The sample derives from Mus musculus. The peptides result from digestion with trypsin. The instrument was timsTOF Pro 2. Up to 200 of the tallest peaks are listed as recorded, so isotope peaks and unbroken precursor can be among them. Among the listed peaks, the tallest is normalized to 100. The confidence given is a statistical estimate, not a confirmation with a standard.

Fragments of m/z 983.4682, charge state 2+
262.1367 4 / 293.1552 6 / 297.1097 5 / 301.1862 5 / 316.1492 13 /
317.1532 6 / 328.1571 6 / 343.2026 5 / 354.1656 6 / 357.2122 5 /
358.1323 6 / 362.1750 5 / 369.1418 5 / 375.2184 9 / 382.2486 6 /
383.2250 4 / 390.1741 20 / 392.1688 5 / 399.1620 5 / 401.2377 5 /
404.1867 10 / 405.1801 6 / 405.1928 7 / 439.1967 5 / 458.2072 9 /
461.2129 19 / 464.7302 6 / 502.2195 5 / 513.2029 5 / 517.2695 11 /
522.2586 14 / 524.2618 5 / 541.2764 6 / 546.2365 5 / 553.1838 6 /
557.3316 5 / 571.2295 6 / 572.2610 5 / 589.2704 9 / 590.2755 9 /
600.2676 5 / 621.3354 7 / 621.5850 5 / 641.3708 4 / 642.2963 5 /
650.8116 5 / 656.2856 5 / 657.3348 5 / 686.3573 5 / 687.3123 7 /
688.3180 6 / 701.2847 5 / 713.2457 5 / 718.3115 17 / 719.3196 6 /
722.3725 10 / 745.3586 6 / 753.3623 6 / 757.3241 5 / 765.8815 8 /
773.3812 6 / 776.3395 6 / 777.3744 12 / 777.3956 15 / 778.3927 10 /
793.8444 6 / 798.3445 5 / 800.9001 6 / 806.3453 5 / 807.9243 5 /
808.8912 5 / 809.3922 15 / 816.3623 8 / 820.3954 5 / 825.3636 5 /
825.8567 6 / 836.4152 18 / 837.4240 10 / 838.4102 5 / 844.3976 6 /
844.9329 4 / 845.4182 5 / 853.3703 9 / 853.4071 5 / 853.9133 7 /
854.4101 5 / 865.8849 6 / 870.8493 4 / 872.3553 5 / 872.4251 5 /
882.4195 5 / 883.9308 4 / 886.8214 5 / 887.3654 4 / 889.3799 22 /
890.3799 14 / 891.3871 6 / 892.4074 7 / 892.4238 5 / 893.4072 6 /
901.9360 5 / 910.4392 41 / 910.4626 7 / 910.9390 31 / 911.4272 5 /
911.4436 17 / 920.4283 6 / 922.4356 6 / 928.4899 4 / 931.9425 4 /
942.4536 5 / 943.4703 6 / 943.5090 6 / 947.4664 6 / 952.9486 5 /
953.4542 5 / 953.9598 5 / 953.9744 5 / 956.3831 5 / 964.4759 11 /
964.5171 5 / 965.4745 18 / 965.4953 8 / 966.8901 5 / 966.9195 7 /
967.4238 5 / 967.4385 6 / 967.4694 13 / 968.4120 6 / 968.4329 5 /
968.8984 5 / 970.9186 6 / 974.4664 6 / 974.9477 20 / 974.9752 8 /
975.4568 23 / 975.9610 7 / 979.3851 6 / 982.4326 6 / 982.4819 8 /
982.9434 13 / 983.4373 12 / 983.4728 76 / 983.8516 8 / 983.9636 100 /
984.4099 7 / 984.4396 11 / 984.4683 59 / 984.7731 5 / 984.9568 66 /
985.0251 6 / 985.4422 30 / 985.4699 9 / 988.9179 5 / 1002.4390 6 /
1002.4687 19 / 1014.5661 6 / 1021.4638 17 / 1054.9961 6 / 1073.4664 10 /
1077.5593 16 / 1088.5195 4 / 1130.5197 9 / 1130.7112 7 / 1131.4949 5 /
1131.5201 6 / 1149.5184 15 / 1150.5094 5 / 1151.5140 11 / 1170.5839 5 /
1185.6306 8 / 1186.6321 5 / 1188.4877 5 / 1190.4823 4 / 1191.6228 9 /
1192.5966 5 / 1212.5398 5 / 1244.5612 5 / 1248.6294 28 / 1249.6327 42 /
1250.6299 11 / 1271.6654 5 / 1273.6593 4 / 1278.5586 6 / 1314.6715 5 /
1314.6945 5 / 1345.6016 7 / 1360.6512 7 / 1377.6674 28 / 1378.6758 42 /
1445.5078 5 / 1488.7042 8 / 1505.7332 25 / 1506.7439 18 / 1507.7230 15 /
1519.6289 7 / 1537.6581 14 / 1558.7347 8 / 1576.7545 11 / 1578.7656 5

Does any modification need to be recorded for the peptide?
Yes, specifically oxidation on M14.

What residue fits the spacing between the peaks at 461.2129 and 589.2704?
The step is 128.0575; glutamine (Q) has residue mass 128.0586 and matches it.

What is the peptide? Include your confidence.
* FNQAQEGNIQNTVM[Oxidation]LDK 0.99

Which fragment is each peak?
262.1367 y2 +DK, 375.2184 y3 +L, 522.2586 y4 +M[Oxidation], 621.3354 y5 +V, 722.3725 y6 +T, 836.4152 y7 +N, 964.4759 y8 +Q, 1077.5593 y9 +I, 1191.6228 y10 +N, 1248.6294 y11 +G, 1377.6674 y12 +E, 1505.7332 y13 +Q, 753.3623 y13++, 1576.7545 y14 +A, 390.1741 b3 +FNQ, 461.2129 b4 +A, 589.2704 b5 +Q, 718.3115 b6 +E, 889.3799 b8 +GN, 1002.4687 b9 +I, 1130.5197 b10 +Q, 1244.5612 b11 +N, 1345.6016 b12 +T, 357.2122 y3-H2O, 557.3316 y5-CH4SO, 1360.6512 y12-NH3, 1488.7042 y13-NH3, 1558.7347 y14-H2O, 844.3976 y15-NH3++, 701.2847 b6-NH3, 757.3241 b7-H2O, 872.3553 b8-NH3, 985.4422 b9-NH3, 362.1750 a3, 974.4664 prec-H2O++, 974.9477 prec-NH3++, 983.4728 prec++, 719.3196 b6 13C, 837.4240 y7 13C, 890.3799 b8 13C, 891.3871 b8 13C2, 974.9752 prec-H2O++ 13C, 975.4568 prec-NH3++ 13C, 975.9610 prec-NH3++ 13C2, 1131.5201 b10 13C, 1249.6327 y11 13C, 1250.6299 y11 13C2, 1378.6758 y12 13C, 1506.7439 y13 13C